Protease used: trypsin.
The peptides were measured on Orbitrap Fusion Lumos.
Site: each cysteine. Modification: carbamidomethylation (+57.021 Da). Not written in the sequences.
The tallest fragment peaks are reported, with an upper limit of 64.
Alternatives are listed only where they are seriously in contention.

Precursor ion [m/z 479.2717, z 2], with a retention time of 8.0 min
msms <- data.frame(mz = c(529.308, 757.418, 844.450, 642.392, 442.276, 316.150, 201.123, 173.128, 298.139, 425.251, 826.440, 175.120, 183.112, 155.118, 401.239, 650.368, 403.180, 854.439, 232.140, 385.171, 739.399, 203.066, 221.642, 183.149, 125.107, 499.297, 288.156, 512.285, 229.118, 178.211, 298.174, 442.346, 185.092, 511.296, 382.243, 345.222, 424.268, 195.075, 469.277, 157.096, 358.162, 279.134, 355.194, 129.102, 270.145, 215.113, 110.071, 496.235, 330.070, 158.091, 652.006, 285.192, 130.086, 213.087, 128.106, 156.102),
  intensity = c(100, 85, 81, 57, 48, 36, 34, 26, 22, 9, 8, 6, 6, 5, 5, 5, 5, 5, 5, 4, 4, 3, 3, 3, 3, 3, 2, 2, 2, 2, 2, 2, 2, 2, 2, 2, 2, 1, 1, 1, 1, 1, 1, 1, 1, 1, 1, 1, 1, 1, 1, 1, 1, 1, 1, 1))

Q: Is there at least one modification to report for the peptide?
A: Negative.

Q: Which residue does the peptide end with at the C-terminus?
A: It is arginine (R).

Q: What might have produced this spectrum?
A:
1. LSDISPIGR, very high, 99%

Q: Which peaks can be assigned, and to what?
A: 157.096 = internal SP-CO | 158.091 = y1-NH3 | 173.128 = a2 | 175.120 = y1 | 183.112 = b2-H2O | 185.092 = internal SP | 201.123 = b2 | 203.066 = internal SD | 215.113 = y2-NH3 | 221.642 = y4^2 | 229.118 = internal DI | 232.140 = y2 | 288.156 = a3 | 298.139 = b3-H2O | 298.174 = internal ISP | 316.150 = b3 | 345.222 = y3 | 355.194 = internal SPIG | 403.180 = internal SDIS | 424.268 = y4-H2O | 425.251 = y4-NH3 | 442.276 = y4 | 511.296 = y5-H2O | 512.285 = y5-NH3 | 529.308 = y5 | 642.392 = y6 | 757.418 = y7 | 826.440 = y8-H2O | 844.450 = y8

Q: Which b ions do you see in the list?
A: b2 and b3.

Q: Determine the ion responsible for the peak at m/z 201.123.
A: For m/z 201.123, the assignment is b2: the first 2 residues (LS), charge 1+.

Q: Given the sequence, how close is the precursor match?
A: Compared with the calculated m/z (479.2718), the error amounts to -0.3 ppm.

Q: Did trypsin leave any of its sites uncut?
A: No, none.